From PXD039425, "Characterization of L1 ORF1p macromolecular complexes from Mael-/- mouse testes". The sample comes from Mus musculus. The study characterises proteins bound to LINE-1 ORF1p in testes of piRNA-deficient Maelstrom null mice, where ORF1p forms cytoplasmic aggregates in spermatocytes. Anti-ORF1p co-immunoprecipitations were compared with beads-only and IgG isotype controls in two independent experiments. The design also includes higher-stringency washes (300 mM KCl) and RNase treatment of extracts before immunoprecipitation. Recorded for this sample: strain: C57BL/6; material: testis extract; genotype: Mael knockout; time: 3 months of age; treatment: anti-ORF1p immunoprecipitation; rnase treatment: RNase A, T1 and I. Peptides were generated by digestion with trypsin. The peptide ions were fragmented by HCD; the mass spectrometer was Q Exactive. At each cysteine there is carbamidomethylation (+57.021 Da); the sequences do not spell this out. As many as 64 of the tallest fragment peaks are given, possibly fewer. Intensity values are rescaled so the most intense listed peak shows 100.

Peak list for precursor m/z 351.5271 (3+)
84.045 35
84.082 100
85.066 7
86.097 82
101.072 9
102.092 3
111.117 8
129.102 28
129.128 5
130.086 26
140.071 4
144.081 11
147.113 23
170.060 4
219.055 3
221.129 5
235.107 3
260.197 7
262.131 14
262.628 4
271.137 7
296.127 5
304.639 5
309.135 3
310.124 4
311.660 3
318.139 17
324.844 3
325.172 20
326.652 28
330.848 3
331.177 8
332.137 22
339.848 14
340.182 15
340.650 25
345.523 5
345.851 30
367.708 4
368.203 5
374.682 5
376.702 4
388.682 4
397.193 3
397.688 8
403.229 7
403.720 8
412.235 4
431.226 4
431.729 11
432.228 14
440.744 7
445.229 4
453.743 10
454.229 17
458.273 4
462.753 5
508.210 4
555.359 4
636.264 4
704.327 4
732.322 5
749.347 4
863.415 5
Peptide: QTALVELLK with a calcium ion in place of two protons (+37.947 Da) (unlocalised), probability 90%
Fragment annotation: 84.082 (immonium K-17), 86.097 (immonium L/I), 84.045 (immonium Q-17), 345.851 (precursor-17(3+)), 129.102 (y1-18), 130.086 (y1-17), 147.113 (y1), 262.131 (y4-17(2+)), 101.072 (a1), 403.720 (y7-17(2+)), 260.197 (y2), 403.229 (y7-18(2+)), 345.523 (precursor-18(3+)), 462.753 (y8(2+)), 368.203 (y6-17(2+)), 367.708 (y6-18(2+)), 412.235 (y7(2+)), 311.660 (y5-17(2+))